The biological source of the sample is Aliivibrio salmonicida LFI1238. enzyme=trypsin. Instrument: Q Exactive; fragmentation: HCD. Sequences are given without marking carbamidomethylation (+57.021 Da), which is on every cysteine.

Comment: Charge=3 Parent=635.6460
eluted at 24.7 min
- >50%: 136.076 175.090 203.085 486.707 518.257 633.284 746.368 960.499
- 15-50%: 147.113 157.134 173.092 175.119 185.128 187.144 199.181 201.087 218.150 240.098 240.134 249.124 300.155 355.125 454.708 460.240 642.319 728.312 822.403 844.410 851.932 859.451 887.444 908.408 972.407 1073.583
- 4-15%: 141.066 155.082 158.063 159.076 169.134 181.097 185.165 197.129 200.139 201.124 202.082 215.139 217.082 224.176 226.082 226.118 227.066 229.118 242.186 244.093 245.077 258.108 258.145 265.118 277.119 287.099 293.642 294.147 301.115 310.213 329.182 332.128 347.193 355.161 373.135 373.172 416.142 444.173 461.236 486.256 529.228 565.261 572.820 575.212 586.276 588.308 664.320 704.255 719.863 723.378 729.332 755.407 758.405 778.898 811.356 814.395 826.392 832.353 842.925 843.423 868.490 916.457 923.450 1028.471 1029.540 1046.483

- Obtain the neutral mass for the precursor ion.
  M = (m/z − 1.00728) × 3 = 1903.916 Da.

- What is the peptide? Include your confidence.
  MAEQDEKLTLLDGNEAK (prob. 99%)

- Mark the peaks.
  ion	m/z
y1	147.113
internal AE-CO	173.092
a2	175.090
internal LT-CO	187.144
internal LT-H2O	197.129
y2-H2O	200.139
internal AE	201.087
y2-NH3	201.124
b2	203.085
internal LT	215.139
internal DE-CO	217.082
y2	218.150
internal DE-H2O	227.066
internal LD	229.118
internal EQ-H2O	240.098
internal EK-H2O	240.134
internal KL	242.186
internal QD	244.093
internal DE	245.077
internal EQ	258.108
internal EK	258.145
internal DGN	287.099
internal GNE	301.115
y3-H2O	329.182
b3	332.128
y3	347.193
internal EQD-H2O	355.125
internal DEK-H2O	355.161
internal EQD	373.135
internal DEK	373.172
internal DGNE	416.142
internal AEQD	444.173
y4	461.236
internal DEKL	486.256
y5	518.257
b5	575.212
y6	633.284
b6	704.255
y13^2+	723.378
y7	746.368
y14-NH3^2+	778.898
b7	832.353
y15-H2O^2+	842.925
y15-NH3^2+	843.423
y15^2+	851.932
y8	859.451
y16^2+	887.444
y9	960.499
b9-H2O	1028.471
b9	1046.483
y10	1073.583

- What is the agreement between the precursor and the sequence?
  The calculated m/z is 635.6472, so the error is -1.9 ppm.

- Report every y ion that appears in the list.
  y1, y2, y3, y4, y5, y6, y7, y8, y9, y10, y13, y15 and y16.